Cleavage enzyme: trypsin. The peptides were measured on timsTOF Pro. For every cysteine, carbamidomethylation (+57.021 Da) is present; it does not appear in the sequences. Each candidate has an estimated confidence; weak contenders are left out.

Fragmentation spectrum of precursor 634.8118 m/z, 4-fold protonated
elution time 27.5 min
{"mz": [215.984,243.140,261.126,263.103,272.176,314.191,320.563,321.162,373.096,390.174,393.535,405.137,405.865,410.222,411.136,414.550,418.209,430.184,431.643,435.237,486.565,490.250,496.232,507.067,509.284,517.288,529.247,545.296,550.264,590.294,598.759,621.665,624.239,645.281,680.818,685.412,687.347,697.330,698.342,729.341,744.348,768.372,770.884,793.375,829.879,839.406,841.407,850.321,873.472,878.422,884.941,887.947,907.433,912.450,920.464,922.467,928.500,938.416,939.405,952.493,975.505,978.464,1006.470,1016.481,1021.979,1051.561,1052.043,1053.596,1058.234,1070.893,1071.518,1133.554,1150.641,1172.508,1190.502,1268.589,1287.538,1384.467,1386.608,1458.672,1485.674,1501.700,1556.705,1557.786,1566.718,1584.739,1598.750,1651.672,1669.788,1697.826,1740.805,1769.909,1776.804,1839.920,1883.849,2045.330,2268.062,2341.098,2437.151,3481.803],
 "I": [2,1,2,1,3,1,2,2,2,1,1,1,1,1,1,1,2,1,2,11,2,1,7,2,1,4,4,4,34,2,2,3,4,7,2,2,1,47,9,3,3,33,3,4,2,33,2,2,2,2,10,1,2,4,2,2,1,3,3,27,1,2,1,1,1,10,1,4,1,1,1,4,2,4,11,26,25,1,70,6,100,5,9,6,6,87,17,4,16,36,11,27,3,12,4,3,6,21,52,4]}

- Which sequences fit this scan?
  VPAQTHEDGAQHDVVLAAFDYPR 0.99

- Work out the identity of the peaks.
  1485.674: b14
1584.739: b15
1386.608: b13
2437.151: y22
697.330: y5
1697.826: b16
550.264: y4
839.406: y7
768.372: y6
952.493: y8
1839.920: b18
435.237: y3
1051.561: y9
884.941: b17 2+
1566.718: b15-H2O
272.176: y2
590.294: b17 3+
920.464: b18 2+
1150.641: y10
878.422: y16-H2O 2+
261.126: internal YP
418.209: y3-NH3
978.464: a10
263.103: internal FD
1006.470: b10

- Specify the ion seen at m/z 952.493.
  The ion y8 accounts for m/z 952.493: the last 8 residues (LAAFDYPR), charge 1+.

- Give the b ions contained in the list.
  b10, b13, b14, b15, b16, b17 and b18.

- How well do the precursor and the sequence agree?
  Calc. m/z 634.8108, error +1.5 ppm.

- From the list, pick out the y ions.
  y2, y3, y4, y5, y6, y7, y8, y9, y10 and y22.